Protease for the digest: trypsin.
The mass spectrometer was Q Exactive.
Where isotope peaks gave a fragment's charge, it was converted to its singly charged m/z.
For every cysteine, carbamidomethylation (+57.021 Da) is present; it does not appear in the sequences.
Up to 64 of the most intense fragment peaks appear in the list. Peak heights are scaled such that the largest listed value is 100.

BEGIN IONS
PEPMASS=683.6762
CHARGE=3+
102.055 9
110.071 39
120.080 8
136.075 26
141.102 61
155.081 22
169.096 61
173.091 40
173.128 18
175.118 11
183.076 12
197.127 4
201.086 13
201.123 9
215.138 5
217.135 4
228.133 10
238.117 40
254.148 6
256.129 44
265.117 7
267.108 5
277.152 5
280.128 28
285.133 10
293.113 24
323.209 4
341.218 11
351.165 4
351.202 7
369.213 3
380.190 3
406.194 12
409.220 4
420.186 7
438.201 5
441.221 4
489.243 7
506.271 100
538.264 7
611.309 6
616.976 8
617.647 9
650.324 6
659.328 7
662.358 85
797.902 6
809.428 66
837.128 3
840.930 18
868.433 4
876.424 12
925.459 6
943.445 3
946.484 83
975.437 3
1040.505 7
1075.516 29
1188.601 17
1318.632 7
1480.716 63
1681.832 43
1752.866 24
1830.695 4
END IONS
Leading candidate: EAPASIYELEHFGVPFSR
Confidence: very high
Theoretical neutral mass: 2048.0003 Da; Mass error: +3.1 ppm; Intensity explained: 84%; Protein: Succinate dehydrogenase [ubiquinone] flavoprotein subunit, mitochondrial (DASC09_063460, A0AAV5QX09); Location: 142-159; Precursor neutral mass: 2048.007 Da; Order taken from the database: E1-A2, S5-I6, G13-V14, F16-S17
Ion assignments:
506.271,y4
662.358,y6
946.484,y8
809.428,y7
1480.716,y12
141.102,int. AP-28
169.096,int. AP
256.129,int. PAS
238.117,int. PAS-18
173.091,a2
110.071,H immonium
1075.516,y9
280.128,b3-18
136.075,Y immonium
293.113,int. YE
840.930,y14(2+)
173.128,int. SI-28
1188.601,y10
201.086,b2
876.424,y15(2+)
183.076,b2-18
406.194,int. IYE
175.118,y1
285.133,int. HF
201.123,int. SI
102.055,a1
120.080,F immonium
616.976,y16(3+)
265.117,int. YE-28
659.328,y11(2+)
538.264,y9(2+)
489.243,y4-17
254.148,int. GVP
650.324,y11-18(2+)
267.108,int. EH
438.201,b5-18
277.152,int. IY
197.127,int. VP
409.220,y3
351.165,b4-18
441.221,int. HFGV
380.190,int. LEH
369.213,int. PASI